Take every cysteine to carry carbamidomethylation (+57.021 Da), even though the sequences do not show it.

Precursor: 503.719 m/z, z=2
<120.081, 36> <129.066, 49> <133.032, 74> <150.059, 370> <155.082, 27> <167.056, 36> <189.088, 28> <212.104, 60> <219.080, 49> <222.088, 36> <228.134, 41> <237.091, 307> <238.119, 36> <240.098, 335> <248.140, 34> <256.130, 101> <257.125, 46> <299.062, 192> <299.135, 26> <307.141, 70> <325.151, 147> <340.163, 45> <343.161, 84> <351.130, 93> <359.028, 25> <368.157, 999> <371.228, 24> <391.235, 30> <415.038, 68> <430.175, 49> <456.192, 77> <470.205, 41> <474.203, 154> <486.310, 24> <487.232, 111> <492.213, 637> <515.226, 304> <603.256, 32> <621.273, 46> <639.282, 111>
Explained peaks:
y1 150.059
y2 237.091
y5 492.213
y6 639.282
b2 240.098
b3 368.157
b4 515.226
y2-H2O 219.080
y5-H2O 474.203
y6-H2O 621.273
b2-H2O 222.088
b3-NH3 351.130
a2 212.104
a3 340.163
a4 487.232
int(PG) 155.082
int(TS) 189.088
int(PGT-H2O) 238.119
int(PGT) 256.130
int(QQ) 257.125
int(PGTS) 343.161
imm(F) 120.081
Matches:
1. [-17.0265]-QQQFPGTSM (99%)
Modifications: cyclisation to pyroglutamate on the N-terminus; Intensity explained: 79%; From protein: Regulatory factor X-associated protein (RFXAP, O00287); Protein's organism: Homo sapiens

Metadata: This sample is of Homo sapiens origin. MS2 fragmentation method: HCD.